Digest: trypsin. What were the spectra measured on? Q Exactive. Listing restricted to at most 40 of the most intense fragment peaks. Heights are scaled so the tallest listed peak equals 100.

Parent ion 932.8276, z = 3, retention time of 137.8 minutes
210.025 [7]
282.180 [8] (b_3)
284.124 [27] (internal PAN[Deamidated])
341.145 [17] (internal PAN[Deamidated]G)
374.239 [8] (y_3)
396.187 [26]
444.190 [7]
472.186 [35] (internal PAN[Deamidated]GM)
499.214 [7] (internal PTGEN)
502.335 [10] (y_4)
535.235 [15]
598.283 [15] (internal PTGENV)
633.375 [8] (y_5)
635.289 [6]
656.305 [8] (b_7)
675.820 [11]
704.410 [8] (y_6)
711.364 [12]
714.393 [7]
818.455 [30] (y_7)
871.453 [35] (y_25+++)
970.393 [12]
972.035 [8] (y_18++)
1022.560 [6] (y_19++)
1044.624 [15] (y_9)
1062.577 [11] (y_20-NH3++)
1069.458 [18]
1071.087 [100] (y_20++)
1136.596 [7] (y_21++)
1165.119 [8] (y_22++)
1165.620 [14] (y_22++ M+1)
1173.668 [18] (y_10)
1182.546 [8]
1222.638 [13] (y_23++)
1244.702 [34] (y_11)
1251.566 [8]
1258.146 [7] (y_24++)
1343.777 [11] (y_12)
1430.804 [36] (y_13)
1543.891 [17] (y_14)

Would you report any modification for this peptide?
Yes, list deamidation on N5.

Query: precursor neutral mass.
Neutral mass = 3 × (m/z − 1.00728) = 2795.461 Da.

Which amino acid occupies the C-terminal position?
Lysine, written K.

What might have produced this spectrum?
LAPAN[Deamidated]GMPTGENVISVAELINAMKQVK
Posterior probability: 98%